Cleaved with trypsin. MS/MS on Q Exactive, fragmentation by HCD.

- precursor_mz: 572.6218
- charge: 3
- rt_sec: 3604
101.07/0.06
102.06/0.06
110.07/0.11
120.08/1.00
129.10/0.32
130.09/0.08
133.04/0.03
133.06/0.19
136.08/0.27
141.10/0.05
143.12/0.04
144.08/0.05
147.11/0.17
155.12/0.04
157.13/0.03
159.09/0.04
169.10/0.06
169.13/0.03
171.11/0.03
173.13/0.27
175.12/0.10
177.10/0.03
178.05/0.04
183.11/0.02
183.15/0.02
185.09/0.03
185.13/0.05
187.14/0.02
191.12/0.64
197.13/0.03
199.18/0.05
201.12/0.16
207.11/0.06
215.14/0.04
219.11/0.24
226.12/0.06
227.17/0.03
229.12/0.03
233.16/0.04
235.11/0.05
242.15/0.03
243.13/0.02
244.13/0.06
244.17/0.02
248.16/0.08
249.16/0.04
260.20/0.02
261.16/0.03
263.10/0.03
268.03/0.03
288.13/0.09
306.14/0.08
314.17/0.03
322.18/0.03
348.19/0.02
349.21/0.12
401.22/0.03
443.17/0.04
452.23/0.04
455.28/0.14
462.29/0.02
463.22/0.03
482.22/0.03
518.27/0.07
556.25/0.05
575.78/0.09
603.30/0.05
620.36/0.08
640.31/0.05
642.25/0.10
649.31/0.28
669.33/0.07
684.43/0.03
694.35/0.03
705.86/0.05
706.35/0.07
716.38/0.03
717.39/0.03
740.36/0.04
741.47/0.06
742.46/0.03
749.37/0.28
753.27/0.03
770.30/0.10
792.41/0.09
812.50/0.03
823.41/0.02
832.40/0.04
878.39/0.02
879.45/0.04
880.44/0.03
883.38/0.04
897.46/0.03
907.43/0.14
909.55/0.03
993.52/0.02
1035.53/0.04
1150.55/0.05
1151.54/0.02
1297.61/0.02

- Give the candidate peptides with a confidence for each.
  AFSLFDKDGDGTITTK 99%

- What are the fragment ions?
  120.08	immonium F
129.10	y1-H2O+
130.09	y1-NH3+
147.11	y1+
173.13	int. SL-CO
183.11	int. SL-H2O
187.14	int. TI-CO
191.12	a2+
197.13	int. TI-H2O
201.12	int. SL
207.11	int. FS-CO
215.14	int. TI
219.11	b2+
233.16	int. LF-CO
235.11	int. FS
244.13	int. DK
248.16	y2+
261.16	int. LF
263.10	int. FD
288.13	b3-H2O+
306.14	b3+
348.19	int. FSL
349.21	y3+
401.22	b4-H2O+
462.29	y4+
463.22	int. SLFD
518.27	y10++
575.78	y11++
620.36	y6+
640.31	y12-H2O++
649.31	y12++
705.86	y13++
740.36	y14-H2O++
749.37	y14++
792.41	y8+
907.43	y9+
1035.53	y10+
1150.55	y11+

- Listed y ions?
  y1, y2, y3, y4, y6, y8, y9, y10, y11, y12, y13 and y14.

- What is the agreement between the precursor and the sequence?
  Theory gives m/z 572.6211; the error is then +1.3 ppm.

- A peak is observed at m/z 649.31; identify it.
  For m/z 649.31, the assignment is y12++: the last 12 residues (FDKDGDGTITTK), charge 2+.